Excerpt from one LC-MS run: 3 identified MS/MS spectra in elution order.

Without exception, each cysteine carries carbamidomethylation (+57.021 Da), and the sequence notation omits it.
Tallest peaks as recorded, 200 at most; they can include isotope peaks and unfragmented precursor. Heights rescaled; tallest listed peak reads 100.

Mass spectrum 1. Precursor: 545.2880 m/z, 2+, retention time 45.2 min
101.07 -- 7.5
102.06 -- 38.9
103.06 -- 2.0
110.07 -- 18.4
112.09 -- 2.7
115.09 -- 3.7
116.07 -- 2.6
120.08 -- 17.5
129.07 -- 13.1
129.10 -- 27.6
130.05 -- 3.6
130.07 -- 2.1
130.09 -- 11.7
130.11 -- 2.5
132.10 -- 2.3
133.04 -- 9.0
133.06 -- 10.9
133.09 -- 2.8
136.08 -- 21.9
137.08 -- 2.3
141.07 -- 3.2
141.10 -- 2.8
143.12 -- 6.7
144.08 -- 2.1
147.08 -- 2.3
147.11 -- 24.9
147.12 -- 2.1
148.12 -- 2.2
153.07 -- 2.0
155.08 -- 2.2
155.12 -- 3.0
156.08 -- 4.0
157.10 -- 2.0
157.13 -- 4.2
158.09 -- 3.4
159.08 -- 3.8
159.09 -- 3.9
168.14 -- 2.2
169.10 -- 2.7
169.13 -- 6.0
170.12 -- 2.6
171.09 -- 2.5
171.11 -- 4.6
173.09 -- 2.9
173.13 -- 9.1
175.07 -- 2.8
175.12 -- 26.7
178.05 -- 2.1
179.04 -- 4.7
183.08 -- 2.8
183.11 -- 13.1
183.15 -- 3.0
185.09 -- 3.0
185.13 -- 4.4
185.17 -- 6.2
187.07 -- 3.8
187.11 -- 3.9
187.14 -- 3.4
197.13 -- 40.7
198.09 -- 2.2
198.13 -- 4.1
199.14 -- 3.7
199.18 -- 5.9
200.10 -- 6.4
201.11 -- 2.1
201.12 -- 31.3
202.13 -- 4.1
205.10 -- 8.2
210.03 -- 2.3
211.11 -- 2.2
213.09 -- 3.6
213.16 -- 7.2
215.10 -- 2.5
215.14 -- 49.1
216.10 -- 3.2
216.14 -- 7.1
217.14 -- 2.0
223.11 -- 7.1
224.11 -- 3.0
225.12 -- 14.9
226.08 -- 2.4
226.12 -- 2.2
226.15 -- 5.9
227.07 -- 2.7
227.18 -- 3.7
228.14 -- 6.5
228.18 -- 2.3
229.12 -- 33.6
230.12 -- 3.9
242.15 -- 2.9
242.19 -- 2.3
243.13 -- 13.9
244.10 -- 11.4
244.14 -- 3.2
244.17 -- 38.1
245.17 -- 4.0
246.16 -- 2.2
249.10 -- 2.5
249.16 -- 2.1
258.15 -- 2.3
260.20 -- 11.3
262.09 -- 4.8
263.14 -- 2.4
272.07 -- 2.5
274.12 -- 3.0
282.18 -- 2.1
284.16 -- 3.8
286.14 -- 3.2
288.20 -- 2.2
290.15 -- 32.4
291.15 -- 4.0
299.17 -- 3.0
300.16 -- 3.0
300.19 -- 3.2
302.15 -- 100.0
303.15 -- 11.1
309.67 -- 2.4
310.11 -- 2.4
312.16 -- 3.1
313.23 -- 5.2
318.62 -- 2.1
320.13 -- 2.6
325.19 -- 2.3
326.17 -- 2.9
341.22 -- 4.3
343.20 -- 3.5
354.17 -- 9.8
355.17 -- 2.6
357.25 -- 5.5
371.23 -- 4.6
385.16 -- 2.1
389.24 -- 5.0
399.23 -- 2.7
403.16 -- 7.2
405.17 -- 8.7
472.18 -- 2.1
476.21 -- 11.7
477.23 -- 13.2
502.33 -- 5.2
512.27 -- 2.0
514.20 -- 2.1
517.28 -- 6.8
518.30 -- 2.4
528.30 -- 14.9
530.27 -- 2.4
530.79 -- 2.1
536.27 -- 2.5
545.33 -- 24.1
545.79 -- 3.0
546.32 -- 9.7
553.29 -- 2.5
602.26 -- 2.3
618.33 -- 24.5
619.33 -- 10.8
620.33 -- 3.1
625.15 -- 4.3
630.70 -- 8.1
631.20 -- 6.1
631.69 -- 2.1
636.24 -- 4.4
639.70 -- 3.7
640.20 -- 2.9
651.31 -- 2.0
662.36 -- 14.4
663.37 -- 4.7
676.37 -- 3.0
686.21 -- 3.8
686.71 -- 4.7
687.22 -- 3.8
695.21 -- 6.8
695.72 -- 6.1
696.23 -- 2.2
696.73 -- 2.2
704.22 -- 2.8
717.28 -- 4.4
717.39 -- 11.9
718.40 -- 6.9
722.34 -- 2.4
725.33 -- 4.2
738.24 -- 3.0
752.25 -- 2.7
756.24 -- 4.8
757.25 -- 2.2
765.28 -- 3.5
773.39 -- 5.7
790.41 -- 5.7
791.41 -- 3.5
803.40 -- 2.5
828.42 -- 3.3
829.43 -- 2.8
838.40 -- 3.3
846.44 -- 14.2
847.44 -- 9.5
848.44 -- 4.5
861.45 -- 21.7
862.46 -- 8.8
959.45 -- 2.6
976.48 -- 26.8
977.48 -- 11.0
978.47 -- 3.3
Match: IDAQCLEIK (confidence 99%)
Observed mass: 1088.561 Da
Interpreted peaks: imm(E) at 102.06; b2 at 229.12; a2 at 201.12; y1-H2O at 129.10; y8 at 976.48; y1 at 147.11; y7 at 861.45; y5 at 662.36; y1-NH3 at 130.09; y2 at 260.20; y8 M+1 at 977.48; imm(C(cam)) at 133.04; y7 M+1 at 862.46; imm(Q) at 101.07; y6 at 790.41; y6-NH3 at 773.39; y4 at 502.33; y3 at 389.24; y5 M+1 at 663.37; y3-H2O at 371.23; a2 M+1 at 202.13; b2 M+1 at 230.12; y6 M+1 at 791.41; b3 at 300.16; y8-NH3 at 959.45; y2-H2O at 242.19; b2-H2O at 211.11; y1 M+1 at 148.12; imm(E) M+1 at 103.06

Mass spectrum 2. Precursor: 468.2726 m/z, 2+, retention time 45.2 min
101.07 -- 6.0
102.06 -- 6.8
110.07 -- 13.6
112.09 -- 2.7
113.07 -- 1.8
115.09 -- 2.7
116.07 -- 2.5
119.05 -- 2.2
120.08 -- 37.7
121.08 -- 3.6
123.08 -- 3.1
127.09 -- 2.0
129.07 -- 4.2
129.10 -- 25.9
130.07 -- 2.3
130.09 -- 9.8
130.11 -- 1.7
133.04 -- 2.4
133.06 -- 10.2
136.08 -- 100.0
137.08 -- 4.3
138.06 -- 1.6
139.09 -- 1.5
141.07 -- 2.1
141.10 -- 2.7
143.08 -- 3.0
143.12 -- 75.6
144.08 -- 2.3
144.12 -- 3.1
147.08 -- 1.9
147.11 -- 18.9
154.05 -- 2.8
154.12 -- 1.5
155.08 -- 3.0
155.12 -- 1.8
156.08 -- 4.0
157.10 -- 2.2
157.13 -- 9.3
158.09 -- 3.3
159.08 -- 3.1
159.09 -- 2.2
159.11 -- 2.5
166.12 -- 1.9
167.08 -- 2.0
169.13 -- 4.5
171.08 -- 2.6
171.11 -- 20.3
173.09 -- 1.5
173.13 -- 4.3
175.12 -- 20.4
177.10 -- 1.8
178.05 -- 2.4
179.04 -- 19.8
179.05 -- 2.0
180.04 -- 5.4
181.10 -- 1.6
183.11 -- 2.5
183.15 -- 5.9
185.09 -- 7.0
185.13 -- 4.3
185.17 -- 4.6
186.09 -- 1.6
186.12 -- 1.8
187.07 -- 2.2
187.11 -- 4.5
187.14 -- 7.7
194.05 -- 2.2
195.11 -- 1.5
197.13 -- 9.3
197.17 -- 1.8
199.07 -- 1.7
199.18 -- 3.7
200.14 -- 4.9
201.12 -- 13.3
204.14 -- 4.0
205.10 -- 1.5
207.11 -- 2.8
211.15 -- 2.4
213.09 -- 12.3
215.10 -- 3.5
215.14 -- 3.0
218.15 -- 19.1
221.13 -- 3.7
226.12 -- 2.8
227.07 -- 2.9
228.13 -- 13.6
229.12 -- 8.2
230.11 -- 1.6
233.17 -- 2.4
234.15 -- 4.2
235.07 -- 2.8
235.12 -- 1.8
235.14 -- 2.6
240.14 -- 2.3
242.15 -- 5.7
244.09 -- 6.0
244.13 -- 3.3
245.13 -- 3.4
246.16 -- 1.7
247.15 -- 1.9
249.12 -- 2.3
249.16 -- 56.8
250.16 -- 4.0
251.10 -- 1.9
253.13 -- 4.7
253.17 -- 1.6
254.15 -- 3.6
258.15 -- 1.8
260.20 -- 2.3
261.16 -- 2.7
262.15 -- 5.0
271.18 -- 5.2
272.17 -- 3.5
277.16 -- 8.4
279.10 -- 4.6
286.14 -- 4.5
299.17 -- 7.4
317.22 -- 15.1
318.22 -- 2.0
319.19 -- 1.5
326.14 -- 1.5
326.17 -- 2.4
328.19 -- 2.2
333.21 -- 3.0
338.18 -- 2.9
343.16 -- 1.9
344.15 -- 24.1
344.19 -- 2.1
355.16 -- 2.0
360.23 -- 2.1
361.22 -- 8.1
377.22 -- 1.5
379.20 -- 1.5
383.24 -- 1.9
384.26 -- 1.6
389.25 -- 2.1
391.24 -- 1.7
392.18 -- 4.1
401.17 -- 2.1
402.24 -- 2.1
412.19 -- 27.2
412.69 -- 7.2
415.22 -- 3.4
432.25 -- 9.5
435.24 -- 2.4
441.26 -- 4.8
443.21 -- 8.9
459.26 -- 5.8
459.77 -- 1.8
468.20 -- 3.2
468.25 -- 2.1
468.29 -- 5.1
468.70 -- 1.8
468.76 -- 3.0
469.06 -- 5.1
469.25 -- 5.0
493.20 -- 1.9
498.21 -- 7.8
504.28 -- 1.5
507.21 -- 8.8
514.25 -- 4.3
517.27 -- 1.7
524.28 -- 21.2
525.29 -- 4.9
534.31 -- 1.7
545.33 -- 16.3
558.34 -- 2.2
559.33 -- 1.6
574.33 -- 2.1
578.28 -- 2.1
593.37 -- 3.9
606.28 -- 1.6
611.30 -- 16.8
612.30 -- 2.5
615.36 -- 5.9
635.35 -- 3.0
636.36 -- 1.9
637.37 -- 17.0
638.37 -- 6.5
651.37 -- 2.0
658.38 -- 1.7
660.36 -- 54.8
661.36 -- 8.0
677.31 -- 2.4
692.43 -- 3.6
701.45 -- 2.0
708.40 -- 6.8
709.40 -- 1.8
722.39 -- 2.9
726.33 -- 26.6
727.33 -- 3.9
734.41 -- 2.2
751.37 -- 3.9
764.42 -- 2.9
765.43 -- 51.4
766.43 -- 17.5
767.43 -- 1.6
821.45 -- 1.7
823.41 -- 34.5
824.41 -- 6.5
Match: GIGALYVSR (confidence 99%)
Observed mass: 934.531 Da
Interpreted peaks: imm(Y) at 136.08; a2 at 143.12; y7 at 765.43; y4 at 524.28; y1 at 175.12; b2 at 171.11; y7 M+1 at 766.43; y5 at 637.37; b3 at 228.13; y3 at 361.22; b4 at 299.17; y6 at 708.40; y5 M+1 at 638.37; precursor-H2O++ at 459.26; int IGA at 242.15; a4 at 271.18; y2 at 262.15; y4 M+1 at 525.29; a3 at 200.14; imm(Y) M+1 at 137.08; y2-NH3 at 245.13; y1-NH3 at 158.09; a2 M+1 at 144.12; imm(R-NH3) at 112.09; y3-NH3 at 344.19; y7 M+2 at 767.43; y5++ at 319.19

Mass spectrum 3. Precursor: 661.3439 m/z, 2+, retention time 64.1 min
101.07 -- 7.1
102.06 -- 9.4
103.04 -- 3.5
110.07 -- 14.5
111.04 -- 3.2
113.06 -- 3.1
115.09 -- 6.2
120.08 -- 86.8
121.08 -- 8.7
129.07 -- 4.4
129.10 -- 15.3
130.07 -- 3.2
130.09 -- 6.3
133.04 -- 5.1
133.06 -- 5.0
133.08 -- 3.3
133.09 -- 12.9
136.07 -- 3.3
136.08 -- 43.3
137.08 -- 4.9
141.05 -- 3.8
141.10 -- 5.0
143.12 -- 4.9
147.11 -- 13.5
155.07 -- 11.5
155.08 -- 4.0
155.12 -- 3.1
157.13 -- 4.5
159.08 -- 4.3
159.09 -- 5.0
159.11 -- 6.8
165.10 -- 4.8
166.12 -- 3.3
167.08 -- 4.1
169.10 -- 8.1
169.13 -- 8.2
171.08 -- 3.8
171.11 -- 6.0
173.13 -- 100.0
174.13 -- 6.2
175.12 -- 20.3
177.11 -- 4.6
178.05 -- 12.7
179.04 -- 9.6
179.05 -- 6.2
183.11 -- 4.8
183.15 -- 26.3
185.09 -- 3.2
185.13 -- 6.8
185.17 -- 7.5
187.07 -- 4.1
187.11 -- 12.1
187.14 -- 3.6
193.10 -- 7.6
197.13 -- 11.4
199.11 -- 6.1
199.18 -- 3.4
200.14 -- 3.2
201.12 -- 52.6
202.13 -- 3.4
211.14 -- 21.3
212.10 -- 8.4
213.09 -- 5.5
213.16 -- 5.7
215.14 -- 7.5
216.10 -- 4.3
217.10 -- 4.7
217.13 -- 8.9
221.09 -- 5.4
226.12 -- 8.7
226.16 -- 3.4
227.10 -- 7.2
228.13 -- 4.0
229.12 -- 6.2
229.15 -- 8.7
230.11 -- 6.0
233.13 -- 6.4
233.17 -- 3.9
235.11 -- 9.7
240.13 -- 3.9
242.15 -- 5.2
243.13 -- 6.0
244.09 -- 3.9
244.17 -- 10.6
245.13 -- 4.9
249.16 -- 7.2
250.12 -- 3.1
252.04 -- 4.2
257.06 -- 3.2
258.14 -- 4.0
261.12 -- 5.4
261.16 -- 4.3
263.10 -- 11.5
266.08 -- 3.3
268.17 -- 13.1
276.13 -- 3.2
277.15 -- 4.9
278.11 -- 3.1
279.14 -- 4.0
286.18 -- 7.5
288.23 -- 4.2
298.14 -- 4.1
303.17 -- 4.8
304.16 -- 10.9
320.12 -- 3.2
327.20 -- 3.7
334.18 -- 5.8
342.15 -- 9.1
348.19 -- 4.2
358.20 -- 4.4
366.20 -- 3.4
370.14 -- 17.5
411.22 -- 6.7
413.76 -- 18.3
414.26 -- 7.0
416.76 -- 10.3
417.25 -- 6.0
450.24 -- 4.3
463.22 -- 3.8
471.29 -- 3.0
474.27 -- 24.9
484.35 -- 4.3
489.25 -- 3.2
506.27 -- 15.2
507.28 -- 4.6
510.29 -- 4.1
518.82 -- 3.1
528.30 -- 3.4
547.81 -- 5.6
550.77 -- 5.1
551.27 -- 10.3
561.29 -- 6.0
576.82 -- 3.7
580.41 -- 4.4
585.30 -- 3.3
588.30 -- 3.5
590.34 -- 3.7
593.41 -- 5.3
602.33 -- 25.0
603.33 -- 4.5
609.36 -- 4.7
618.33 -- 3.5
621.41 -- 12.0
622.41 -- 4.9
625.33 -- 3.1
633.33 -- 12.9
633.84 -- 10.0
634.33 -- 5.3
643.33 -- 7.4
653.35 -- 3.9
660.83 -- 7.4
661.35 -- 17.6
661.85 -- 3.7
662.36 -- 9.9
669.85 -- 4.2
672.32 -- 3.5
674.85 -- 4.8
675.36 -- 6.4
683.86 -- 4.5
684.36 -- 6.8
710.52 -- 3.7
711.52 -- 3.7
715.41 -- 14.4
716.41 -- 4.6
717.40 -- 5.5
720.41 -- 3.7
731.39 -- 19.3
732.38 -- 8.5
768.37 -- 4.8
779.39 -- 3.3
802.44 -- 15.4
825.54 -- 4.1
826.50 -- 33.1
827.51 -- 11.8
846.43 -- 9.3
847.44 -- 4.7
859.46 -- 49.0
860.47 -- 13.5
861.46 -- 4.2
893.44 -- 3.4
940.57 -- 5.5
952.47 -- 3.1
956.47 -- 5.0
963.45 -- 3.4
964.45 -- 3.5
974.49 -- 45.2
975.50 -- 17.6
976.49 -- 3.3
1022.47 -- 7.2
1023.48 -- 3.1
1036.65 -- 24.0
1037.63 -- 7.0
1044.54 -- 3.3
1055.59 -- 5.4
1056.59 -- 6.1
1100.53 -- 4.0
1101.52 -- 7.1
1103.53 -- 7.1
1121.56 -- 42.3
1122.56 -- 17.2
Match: SLFDGSLQGIER (confidence 99%)
Observed mass: 1320.673 Da
Interpreted peaks: a2 at 173.13; imm(F) at 120.08; b2 at 201.12; y8 at 859.46; y9 at 974.49; y10 at 1121.56; y5 at 602.33; y4 at 474.27; y1 at 175.12; y9 M+1 at 975.50; precursor++ at 661.35; y10 M+1 at 1122.56; y7 at 802.44; y6 at 715.41; y8 M+1 at 860.47; y2 at 304.16; imm(E) at 102.06; imm(F) M+1 at 121.08; imm(Q) at 101.07; a2 M+1 at 174.13; y10++ at 561.29; y3 at 417.25; b2-H2O at 183.11; y5 M+1 at 603.33; b3 at 348.19; int GSL at 258.14; int GSL-H2O at 240.13; b4 at 463.22; precursor++ M+1 at 661.85; b2 M+1 at 202.13; y5-NH3 at 585.30; y9 M+2 at 976.49; int FDG at 320.12

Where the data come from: The digestion used trypsin. The peptide ions were fragmented by HCD; the mass spectrometer was Q Exactive.